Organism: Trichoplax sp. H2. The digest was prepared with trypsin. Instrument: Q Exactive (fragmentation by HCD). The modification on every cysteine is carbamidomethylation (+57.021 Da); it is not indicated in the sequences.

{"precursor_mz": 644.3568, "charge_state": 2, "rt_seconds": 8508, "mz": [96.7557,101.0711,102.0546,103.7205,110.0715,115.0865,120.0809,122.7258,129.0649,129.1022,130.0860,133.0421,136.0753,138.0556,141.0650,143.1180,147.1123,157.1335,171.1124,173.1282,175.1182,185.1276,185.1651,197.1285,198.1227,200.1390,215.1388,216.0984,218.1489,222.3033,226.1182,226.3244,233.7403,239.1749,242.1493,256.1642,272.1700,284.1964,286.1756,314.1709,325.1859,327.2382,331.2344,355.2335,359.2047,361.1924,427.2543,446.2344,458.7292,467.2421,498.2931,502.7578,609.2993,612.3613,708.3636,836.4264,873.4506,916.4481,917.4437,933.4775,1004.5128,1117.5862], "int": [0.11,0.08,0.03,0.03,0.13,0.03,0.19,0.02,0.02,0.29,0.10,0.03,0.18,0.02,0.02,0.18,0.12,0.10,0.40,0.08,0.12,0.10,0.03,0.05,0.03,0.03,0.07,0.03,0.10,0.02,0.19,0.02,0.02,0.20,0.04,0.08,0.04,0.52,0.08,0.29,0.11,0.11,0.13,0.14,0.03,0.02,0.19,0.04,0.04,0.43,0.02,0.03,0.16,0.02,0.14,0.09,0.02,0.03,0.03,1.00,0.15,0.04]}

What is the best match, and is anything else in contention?
1) VALAPQVYSSPR | 0.99

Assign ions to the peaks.
101.0711 -> imm Q, 136.0753 -> imm Y, 143.1180 -> a(2), 157.1335 -> AL-CO internal, 171.1124 -> b(2), 175.1182 -> y(1), 185.1276 -> AL internal, 198.1227 -> PQ-CO internal, 226.1182 -> PQ internal, 256.1642 -> ALA internal, 272.1700 -> y(2), 284.1964 -> b(3), 325.1859 -> PQV internal, 327.2382 -> a(4), 355.2335 -> b(4), 359.2047 -> y(3), 446.2344 -> y(4), 458.7292 -> y(8)-NH3 2+, 467.2421 -> y(8) 2+, 502.7578 -> y(9) 2+, 609.2993 -> y(5), 708.3636 -> y(6), 836.4264 -> y(7), 916.4481 -> y(8)-NH3, 933.4775 -> y(8), 1004.5128 -> y(9), 1117.5862 -> y(10)

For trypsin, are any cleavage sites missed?
None present.

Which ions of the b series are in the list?
b2, b3 and b4.

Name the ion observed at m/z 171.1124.
m/z: 171.1124 | Ion: b(2) | Description: the first 2 residues (VA), charge 1+

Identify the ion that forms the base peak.
m/z 933.4775, ion y(8), the last 8 residues (PQVYSSPR), charge 1+.